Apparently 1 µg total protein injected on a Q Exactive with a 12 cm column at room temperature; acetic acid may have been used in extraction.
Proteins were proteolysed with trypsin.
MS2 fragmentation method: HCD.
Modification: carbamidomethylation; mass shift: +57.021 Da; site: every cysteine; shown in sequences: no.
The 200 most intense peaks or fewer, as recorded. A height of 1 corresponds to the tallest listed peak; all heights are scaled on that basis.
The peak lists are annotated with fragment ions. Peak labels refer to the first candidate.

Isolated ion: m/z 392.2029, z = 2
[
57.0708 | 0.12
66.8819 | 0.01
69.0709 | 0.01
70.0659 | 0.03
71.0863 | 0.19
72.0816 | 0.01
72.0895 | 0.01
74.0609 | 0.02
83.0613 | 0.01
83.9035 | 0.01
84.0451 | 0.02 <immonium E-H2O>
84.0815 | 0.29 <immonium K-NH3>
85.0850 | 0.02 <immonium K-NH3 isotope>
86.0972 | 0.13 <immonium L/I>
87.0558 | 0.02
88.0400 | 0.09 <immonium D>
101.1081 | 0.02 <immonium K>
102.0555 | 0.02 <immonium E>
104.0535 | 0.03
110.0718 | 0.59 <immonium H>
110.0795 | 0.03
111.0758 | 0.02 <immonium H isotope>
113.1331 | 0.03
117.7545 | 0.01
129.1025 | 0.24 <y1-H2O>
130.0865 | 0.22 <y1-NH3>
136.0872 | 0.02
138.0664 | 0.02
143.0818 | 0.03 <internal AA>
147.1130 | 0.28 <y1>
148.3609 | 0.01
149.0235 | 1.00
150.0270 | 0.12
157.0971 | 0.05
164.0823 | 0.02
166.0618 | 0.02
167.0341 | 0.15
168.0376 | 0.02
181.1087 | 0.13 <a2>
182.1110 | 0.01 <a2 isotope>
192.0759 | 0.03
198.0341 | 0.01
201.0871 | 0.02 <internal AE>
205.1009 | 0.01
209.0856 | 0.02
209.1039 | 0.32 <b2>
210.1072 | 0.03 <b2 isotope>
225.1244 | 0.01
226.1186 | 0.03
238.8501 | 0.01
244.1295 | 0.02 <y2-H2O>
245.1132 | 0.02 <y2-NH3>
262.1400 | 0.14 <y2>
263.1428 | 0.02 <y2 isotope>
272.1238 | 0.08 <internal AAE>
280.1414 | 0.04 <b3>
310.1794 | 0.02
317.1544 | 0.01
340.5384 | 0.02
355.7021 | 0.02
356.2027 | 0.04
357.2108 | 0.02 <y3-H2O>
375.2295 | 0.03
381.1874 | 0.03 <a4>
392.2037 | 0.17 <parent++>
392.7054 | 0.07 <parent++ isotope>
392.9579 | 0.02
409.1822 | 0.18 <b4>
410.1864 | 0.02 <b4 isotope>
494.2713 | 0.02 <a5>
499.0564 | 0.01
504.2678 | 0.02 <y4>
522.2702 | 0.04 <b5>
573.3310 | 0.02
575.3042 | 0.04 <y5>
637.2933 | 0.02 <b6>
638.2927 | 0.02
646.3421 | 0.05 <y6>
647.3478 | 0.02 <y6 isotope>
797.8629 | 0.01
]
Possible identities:
1. HAAEIDK 0.99
Mods: none
Error: -1.3 ppm
Share of listed intensity explained: 60%
Backbone bonds with an ion: 6 of 6
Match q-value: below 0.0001